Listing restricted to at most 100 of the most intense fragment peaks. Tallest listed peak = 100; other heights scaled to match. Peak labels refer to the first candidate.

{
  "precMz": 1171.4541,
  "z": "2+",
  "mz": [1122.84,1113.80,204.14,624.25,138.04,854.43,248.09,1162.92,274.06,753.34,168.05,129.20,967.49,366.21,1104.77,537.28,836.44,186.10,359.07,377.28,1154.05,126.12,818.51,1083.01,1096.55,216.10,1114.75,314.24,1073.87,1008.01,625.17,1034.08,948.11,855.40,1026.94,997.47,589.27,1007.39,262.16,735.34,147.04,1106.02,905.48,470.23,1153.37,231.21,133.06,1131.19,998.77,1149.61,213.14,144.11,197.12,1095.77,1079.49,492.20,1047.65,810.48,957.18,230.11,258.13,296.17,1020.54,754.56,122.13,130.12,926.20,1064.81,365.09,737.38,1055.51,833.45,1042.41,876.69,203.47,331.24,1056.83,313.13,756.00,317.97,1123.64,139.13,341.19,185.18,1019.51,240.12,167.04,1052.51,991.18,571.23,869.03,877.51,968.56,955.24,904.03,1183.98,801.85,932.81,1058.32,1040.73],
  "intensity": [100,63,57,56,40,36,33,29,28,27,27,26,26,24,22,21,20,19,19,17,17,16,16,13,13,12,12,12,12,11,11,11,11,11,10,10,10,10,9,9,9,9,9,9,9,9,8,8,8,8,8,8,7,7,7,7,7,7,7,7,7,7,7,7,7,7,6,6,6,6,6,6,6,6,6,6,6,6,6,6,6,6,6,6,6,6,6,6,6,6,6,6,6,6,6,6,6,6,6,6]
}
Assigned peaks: 129.20 = y_1-H2O | 147.04 = y_1 | 213.14 = b_2-H2O | 230.11 = y_2-H2O | 231.21 = b_2 or y_2-NH3 | 248.09 = y_2 | 314.24 = b_3-H2O | 377.28 = y_3 | 492.20 = b_4 | 537.28 = y_4 | 624.25 = y_5 | 625.17 = y_5+i | 735.34 = y_6-H2O | 753.34 = y_6 | 818.51 = y_13^2 or b_7-H2O | 833.45 = y_14-H3PO4^2 | 836.44 = b_7 | 854.43 = y_7 | 855.40 = y_7+i | 905.48 = b_8-H3PO4 | 967.49 = y_8 | 968.56 = y_8+i | 1019.51 = b_9-H3PO4 | 1079.49 = y_9-NH3 | 1096.55 = y_9 | 1122.84 = precursor-H3PO4^2
Likeliest peptide: ETTC[Carbamidomethyl]SKES[Phospho]NEELTESC[Carbamidomethyl]ETK
Conf.: 0.65
Other possibilities: ETTC[Carbamidomethyl]S[Phospho]KESNEELTESC[Carbamidomethyl]ETK [0.30]
Protein's organism: Homo sapiens
Measured neutral mass: 2340.894 Da

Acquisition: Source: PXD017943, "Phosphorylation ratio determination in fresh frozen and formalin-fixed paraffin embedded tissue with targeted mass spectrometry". In terms of species, the sample is from Homo sapiens. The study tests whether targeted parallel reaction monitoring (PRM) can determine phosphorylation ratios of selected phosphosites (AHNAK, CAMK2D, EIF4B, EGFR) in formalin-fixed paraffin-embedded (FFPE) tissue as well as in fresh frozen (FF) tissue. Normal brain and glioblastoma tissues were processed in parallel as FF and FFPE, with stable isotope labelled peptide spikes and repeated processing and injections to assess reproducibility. Experimental condition: material: formalin-fixed paraffin-embedded brain tissue; clinical group: normal brain. Instrument | Orbitrap Fusion Lumos. Expect fragment mass errors of up to 0.5 m/z.